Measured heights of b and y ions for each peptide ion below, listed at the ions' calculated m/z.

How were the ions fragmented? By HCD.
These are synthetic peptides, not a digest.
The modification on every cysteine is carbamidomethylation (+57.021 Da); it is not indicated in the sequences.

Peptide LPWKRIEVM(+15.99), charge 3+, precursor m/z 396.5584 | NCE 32
(166.053,999) <y1+>; (211.144,120) <b2+>; (265.122,180) <y2+>; (341.213,40) <b5++>
(397.223,80) <b3+>; (462.277,160) <b7++>; (489.266,180) <y7++>; (511.811,20) <b8++>
(537.792,420) <y8++>; (663.349,160) <y5+>; (681.419,100) <b5+>; (791.444,460) <y6+>
(923.546,80) <b7+>; (977.524,320) <y7+>

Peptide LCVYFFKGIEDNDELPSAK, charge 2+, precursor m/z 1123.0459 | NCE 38
(147.113,140) <y1+>; (218.150,260) <y2+>; (274.122,749) <b2+>; (305.182,180) <y3+>
(373.190,420) <b3+>; (402.235,999) <y4+>; (515.319,130) <y5+>; (536.254,50) <b4+>
(644.361,40) <y6+>; (708.354,30) <y13++>; (873.431,50) <y8+>; (986.489,30) <y17++>
(988.458,30) <y9+>; (1014.475,70) <b17++>; (1015.507,80) <b8+>; (1117.501,30) <y10+>
(1287.606,90) <y12+>; (1415.701,30) <y13+>

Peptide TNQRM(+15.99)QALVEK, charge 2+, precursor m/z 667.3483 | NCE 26
(147.113,420) <y1+>; (216.098,80) <b2+>; (276.155,709) <y2+>; (375.224,420) <y3+>
(423.698,360) <b7++>; (480.240,450) <b8++>; (488.308,120) <y4+>; (529.774,370) <b9++>
(594.296,110) <b10++>; (846.389,140) <b7+>; (959.473,599) <b8+>; (990.540,70) <y8+>
(1058.541,999) <b9+>; (1187.584,579) <b10+>

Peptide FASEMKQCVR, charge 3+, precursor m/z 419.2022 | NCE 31
(175.119,350) <y1+>; (219.113,150) <b2+>; (274.187,80) <y2+>; (345.689,170) <y5++>
(411.210,350) <y6++>; (434.218,350) <y3+>; (475.731,90) <y7++>; (519.247,500) <y8++>
(554.766,400) <y9++>; (562.277,999) <y4+>; (690.372,629) <y5+>; (821.412,440) <y6+>
(950.455,120) <y7+>

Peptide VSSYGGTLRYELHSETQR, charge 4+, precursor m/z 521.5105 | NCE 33
(175.119,110) <y1+>; (187.108,120) <b2+>; (379.183,170) <y6++>; (404.225,90) <y3+>
(435.725,90) <y7++>; (530.606,20) <y13+++>; (533.268,100) <y4+>; (549.613,150) <y14+++>
(603.967,300) <y15+++>; (620.300,460) <y5+>; (632.978,230) <y16+++>; (659.829,40) <y10++>
(661.989,190) <y17+++>; (716.371,90) <y11++>; (757.359,120) <y6+>; (766.894,50) <y12++>
(795.405,220) <y13++>; (823.916,999) <y14++>; (870.443,50) <y7+>; (905.448,260) <y15++>
(948.964,40) <y16++>

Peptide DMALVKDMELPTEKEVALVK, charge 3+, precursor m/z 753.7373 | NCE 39
(147.113,519) <y1+>; (246.181,200) <y2+>; (247.075,689) <b2+>; (318.112,999) <b3+>
(359.265,70) <y3+>; (387.197,20) <b7++>; (430.302,110) <y4+>; (431.196,330) <b4+>
(529.371,80) <y5+>; (530.264,90) <b5+>; (557.329,90) <y10++>; (658.413,50) <y6+>
(773.386,140) <b7+>; (786.508,70) <y7+>; (904.427,50) <b8+>; (915.551,80) <y8+>
(1016.599,50) <y9+>; (1033.469,90) <b9+>; (1113.651,140) <y10+>; (1146.553,30) <b10+>

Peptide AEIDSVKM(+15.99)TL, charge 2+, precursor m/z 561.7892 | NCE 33
(132.102,80) <y1+>; (201.087,999) <b2+>; (233.150,110) <y2+>; (314.171,50) <b3+>
(380.185,100) <y3+>; (429.198,40) <b4+>; (508.280,300) <y4+>; (516.230,20) <b5+>
(607.348,70) <y5+>; (615.298,30) <b6+>; (694.380,170) <y6+>; (743.393,20) <b7+>
(809.407,260) <y7+>; (890.429,30) <b8+>; (922.491,120) <y8+>; (991.477,20) <b9+>

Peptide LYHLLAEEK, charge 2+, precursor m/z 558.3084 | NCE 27
(147.113,60) <y1+>; (276.155,140) <y2+>; (277.155,60) <b2+>; (405.198,20) <y3+>
(414.214,250) <b3+>; (420.235,999) <y7++>; (420.734,280) <b7++>; (476.235,80) <y4+>
(501.766,210) <y8++>; (527.298,80) <b4+>; (589.319,160) <y5+>; (640.382,40) <b5+>
(702.403,230) <y6+>; (711.419,30) <b6+>; (839.462,240) <y7+>; (840.461,140) <b7+>
(969.504,30) <b8+>; (1002.525,30) <y8+>

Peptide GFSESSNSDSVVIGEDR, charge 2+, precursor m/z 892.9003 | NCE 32
(175.119,250) <y1+>; (205.097,230) <b2+>; (290.146,230) <y2+>; (292.129,170) <b3+>
(419.188,50) <y3+>; (421.172,30) <b4+>; (476.210,999) <y4+>; (508.204,30) <b5+>
(589.294,649) <y5+>; (688.362,579) <y6+>; (787.431,140) <y7+>; (874.463,440) <y8+>
(989.490,330) <y9+>; (998.370,10) <b10+>; (1076.522,430) <y10+>; (1190.565,360) <y11+>
(1277.597,410) <y12+>; (1364.629,500) <y13+>; (1493.671,80) <y14+>; (1580.703,60) <y15+>

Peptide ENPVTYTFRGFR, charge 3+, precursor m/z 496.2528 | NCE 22
(244.093,90) <b2+>; (341.693,10) <y5++>; (392.217,60) <y6++>; (473.748,140) <y7++>
(524.272,430) <y8++>; (573.806,110) <y9++>; (622.333,999) <y10++>